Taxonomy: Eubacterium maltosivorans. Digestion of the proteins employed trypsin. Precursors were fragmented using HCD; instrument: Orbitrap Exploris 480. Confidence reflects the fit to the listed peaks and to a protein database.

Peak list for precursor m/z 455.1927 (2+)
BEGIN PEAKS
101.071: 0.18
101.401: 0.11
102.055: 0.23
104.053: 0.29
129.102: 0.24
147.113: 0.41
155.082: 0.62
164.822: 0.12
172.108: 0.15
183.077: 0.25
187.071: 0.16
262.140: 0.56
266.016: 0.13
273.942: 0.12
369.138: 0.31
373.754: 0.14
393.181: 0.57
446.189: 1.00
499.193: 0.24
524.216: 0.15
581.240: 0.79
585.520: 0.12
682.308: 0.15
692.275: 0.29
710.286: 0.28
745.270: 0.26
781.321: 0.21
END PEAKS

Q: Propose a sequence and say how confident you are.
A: QAEGMMDK 0.99

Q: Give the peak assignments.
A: {"101.071": "a(1)", "102.055": "imm(E)", "104.053": "imm(M)", "129.102": "y(1)-H2O", "147.113": "y(1)", "172.108": "a(2)", "183.077": "b(2)-NH3", "187.071": "internal EG", "262.140": "y(2)", "369.138": "b(4)-NH3", "393.181": "y(3)", "446.189": "prec-H2O++", "499.193": "b(5)-H2O", "524.216": "y(4)", "581.240": "y(5)", "692.275": "y(6)-H2O", "710.286": "y(6)", "745.270": "b(7)-H2O", "781.321": "y(7)"}

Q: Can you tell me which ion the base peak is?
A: The annotation at m/z 446.189 is prec-H2O++, which stands for the whole peptide after loss of water.

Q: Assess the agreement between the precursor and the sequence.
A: The mass error is -2.6 ppm, as the calculated m/z is 455.1939.